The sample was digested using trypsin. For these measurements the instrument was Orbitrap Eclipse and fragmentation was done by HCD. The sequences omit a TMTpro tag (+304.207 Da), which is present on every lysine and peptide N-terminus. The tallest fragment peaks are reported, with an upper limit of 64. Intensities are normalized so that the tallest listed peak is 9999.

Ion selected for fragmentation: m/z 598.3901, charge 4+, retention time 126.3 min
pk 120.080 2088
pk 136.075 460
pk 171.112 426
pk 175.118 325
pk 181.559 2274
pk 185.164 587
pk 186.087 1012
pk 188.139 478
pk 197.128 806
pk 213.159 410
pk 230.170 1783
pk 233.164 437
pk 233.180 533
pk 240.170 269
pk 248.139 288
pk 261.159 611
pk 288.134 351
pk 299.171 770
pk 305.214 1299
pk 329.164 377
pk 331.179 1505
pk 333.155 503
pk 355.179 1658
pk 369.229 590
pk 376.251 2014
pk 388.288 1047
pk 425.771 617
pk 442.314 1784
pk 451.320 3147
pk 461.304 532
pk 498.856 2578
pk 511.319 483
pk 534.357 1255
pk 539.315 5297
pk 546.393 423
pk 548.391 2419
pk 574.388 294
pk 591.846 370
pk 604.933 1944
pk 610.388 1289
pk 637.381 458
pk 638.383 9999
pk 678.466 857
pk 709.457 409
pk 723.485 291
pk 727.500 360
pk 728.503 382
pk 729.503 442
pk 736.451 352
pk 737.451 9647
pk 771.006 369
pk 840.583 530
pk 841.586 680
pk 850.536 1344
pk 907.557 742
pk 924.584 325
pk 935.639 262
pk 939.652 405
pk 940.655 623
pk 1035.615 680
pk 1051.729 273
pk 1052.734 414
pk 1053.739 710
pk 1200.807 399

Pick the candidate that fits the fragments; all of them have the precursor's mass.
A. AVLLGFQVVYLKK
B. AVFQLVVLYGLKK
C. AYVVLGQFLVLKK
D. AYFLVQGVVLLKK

Option C. Counting the matched b and y ions gives 4 for A, 5 for B, 14 for C and 6 for D.

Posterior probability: 99%
Identified fragments: 451.320 = y1 +K, 442.314 = y2^2 +K, 498.856 = y3^2 +L, 548.391 = y4^2 +V, 604.933 = y5^2 +L, 678.466 = y6^2 +F, 771.006 = y8^2 +GQ, 376.251 = b1 +A, 539.315 = b2 +Y, 638.383 = b3 +V, 737.451 = b4 +V, 850.536 = b5 +L, 907.557 = b6 +G, 1035.615 = b7 +Q, 511.319 = a2, 610.388 = a3, 709.457 = a4, 171.112 = internal-LG, 185.164 = internal-VL-28, 186.087 = internal-GQ, 213.159 = internal-VL, 233.164 = internal-FL-28, 261.159 = internal-FL, 299.171 = internal-LGQ, 333.155 = internal-GQF, 546.393 = internal-LK, 120.080 = imm. F, 136.075 = imm. Y, 305.214 = intact tag